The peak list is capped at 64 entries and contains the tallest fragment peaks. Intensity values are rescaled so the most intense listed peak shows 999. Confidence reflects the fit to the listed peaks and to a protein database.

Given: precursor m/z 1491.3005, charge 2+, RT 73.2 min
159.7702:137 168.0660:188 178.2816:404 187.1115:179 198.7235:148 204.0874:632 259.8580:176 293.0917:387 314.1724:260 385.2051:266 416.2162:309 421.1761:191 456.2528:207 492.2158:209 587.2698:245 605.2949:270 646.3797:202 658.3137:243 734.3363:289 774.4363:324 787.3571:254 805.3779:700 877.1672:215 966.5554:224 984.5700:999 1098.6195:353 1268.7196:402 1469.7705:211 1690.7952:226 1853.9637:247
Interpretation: AFSDALEAIPLALAENSGLNPIQTVADIK (confidence 0.90)
Modified residues: none
Chemical formula: C133H217N33O44
Precursor mass error: +3.6 ppm
Bond coverage: 12 of 28
Precursor neutral mass: 2980.586 Da
Stretches of unproven order: A1-D4, I9-L11, A12-E15, N16-S17, G18-L19, P21-I22, T24-K29
Ion assignments: 646.3797 -> y6 | 774.4363 -> y7 | 984.5700 -> y9 | 1098.6195 -> y10 | 1268.7196 -> y12 | 1469.7705 -> y14 | 1853.9637 -> y18 | 421.1761 -> b4 | 492.2158 -> b5 | 605.2949 -> b6 | 734.3363 -> b7 | 805.3779 -> b8 | 966.5554 -> y9-H2O | 787.3571 -> b8-H2O | 314.1724 -> ALE internal

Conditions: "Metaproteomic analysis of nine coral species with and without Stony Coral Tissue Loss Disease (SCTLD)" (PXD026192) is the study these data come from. Sample details: organism: Pseudodiploria strigosa; material: coral nubbin (tissue with skeleton). Proteins were cut into peptides with trypsin. Acquisition was done on Orbitrap Fusion Lumos.